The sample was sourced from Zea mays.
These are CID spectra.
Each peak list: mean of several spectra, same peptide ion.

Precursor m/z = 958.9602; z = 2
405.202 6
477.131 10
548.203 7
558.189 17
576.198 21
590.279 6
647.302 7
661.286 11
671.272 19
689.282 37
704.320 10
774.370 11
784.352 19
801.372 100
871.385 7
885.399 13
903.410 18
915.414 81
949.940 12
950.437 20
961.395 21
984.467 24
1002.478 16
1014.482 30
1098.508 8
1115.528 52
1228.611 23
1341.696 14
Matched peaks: 801.372 y_8, 915.414 y_9, 1115.528 y_11, 689.282 b_7, 1014.482 y_10, 984.467 b_10-18, 1228.611 y_12, 576.198 b_6, 950.437 p-17^2, 784.352 b_8-18, 671.272 b_7-18, 903.410 b_9, 558.189 b_6-18, 1002.478 b_10, 1341.696 y_13, 885.399 b_9-18, 949.940 p-18^2, 661.286 a_7, 704.320 y_7, 477.131 b_5, 1098.508 b_11-18, 548.203 a_6, 647.302 y_6, 590.279 y_5, 405.202 y_3
Top hit: GC(+57.02)DGSVLLTVNPGGGQTER
Posterior probability: 99%
Modified residues: carbamidomethylation on C2; Calculated monoisotopic mass: 1915.9058 Da; Explained intensity: 94%; Bonds covered: 11 of 18; Protein match: Peroxidase 1 (PER1, A5H8G4); Residues: 81-99; Protein's organism: Zea mays; Residues the ladder does not order: G1-S5, G15-Q16, T17-R19